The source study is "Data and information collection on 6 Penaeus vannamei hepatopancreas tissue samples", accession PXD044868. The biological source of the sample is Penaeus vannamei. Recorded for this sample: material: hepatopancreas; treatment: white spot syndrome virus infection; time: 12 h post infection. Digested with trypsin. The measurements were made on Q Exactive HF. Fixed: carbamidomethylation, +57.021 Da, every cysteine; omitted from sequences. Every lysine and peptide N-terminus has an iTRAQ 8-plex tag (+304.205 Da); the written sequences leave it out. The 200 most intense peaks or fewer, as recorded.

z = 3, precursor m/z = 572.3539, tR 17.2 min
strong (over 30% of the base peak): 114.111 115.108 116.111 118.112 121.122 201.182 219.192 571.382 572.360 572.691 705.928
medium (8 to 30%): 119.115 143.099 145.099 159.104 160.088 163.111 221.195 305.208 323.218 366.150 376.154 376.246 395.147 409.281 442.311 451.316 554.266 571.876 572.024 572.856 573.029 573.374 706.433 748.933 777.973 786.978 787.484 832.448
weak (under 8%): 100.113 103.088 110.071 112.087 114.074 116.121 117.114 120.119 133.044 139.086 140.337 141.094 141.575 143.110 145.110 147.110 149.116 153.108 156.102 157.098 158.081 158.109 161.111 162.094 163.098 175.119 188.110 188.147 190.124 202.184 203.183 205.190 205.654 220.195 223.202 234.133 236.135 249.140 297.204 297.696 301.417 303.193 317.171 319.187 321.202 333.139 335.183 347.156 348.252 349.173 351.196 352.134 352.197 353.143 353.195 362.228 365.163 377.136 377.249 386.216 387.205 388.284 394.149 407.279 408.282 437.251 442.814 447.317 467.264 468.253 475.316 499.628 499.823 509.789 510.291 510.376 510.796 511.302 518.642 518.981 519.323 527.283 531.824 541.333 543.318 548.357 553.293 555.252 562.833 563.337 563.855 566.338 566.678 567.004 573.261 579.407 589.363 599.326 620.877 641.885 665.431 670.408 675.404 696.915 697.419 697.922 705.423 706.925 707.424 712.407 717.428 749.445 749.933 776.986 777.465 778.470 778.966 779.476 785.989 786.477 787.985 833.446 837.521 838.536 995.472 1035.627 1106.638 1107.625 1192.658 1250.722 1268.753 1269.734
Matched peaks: 451.32 y1, 442.31 y2²⁺, 499.82 y3²⁺, 563.86 y4²⁺, 620.88 y5²⁺, 670.41 y6²⁺, 376.25 b1, 475.32 b2, 589.36 b3, 717.43 b4, 832.45 b5, 348.25 a1, 447.32 a2, 566.68 prec-NH3³⁺, 572.36 prec³⁺, 114.11 tag reporter, 115.11 tag reporter, 116.11 tag reporter, 116.12 tag reporter, 117.11 tag reporter, 118.11 tag reporter, 119.12 tag reporter, 120.12 tag reporter, 121.12 tag reporter, 377.25 b1 iso1, 442.81 y2²⁺ iso1, 572.69 prec³⁺ iso1, 573.03 prec³⁺ iso2, 833.45 b5 iso1
Best match: AVNQDKK
How sure: fairly confident
Chemical formula: C54[13C]21H131N20[15N]3O21 | Calculated monoisotopic mass: 1714.0505 Da | Precursor error: -6.2 ppm | Backbone bonds with an ion: 6 of 6 | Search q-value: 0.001 | Precursor neutral mass: 1714.040 Da | Order taken from the database: none